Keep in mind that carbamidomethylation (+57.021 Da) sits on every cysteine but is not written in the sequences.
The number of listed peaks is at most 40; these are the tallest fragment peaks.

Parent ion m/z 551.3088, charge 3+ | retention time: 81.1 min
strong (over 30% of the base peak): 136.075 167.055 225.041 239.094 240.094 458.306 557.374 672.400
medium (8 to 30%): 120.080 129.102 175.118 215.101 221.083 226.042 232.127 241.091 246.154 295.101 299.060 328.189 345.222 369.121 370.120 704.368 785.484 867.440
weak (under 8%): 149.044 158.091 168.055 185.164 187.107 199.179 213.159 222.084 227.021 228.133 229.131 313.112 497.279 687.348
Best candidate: YKGGLANYLDVLVAR
Posterior probability: 0.99
Other possibilities: n/a
Modified residues: none; Monoisotopic mass: 1650.9093 Da; Bonds covered: 8 of 14; Residues the ladder does not order: Y1-N7
Peak identities: y1 (175.118); y2 (246.154); y3 (345.222); y4 (458.306); y5 (557.374); y6 (672.400); y7 (785.484); b7 (704.368); b8 (867.440); y1-NH3 (158.091); y2-NH3 (229.131); y6-NH3(2+) (328.189); b7-NH3 (687.348); VL-CO internal (185.164); DV-CO internal (187.107); VL internal (213.159); DV internal (215.101); GGL internal (228.133); imm. Y (136.075)

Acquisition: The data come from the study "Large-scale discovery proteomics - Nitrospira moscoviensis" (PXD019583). Organism: Nitrospira moscoviensis. Sample conditions: run type: fraction series; strain: M-1; genome: NZ_CP011801.1; material: cells; medium: NOB mineral salts medium with nitrite; setting: membrane bioreactor, steady state; extract: soluble protein fraction, high pH reversed-phase fractionated; fraction: high pH fraction 6. The digesting enzyme was trypsin. Recorded on Q Exactive.